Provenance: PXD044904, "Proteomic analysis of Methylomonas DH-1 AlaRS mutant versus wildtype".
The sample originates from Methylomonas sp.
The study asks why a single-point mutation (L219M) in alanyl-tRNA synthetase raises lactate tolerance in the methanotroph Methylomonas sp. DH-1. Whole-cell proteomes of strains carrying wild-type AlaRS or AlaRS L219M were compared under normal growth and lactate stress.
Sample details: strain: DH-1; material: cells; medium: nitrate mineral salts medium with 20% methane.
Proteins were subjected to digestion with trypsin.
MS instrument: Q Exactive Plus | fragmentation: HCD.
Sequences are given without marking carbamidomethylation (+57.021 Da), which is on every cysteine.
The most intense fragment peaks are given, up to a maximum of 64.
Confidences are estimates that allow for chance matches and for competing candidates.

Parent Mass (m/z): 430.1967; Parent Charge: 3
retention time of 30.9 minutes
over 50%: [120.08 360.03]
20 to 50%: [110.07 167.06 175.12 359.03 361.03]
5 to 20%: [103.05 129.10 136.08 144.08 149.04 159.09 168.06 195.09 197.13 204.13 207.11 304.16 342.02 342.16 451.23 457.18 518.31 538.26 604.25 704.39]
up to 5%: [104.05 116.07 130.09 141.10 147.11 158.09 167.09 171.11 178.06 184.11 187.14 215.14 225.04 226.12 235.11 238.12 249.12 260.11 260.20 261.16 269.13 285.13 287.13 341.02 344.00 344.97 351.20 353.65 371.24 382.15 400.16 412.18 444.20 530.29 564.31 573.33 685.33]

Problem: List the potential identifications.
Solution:
1. FGHFDFSFER, 0.99

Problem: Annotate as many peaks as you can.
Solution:
ion	m/z
y1	175.12
y2	304.16
y3	451.23
y3++	226.12
y4	538.26
y5	685.33
b3	342.16
b5	604.25
y1-NH3	158.09
y2-NH3	287.13
int(HFD)	400.16
int(GHFD)	457.18
H immonium	110.07
F immonium	120.08

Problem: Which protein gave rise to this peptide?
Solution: Oxidoreductase (A1356_06610, A0AA91DEK9, Methylomonas koyamae), residues 233 to 242; it is shared, with other genes numbering 1.

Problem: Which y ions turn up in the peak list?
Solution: y1, y2, y3, y4 and y5.

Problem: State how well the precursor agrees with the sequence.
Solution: Against the calculated m/z of 430.1964, the error is +0.8 ppm.

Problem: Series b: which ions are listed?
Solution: b3 and b5.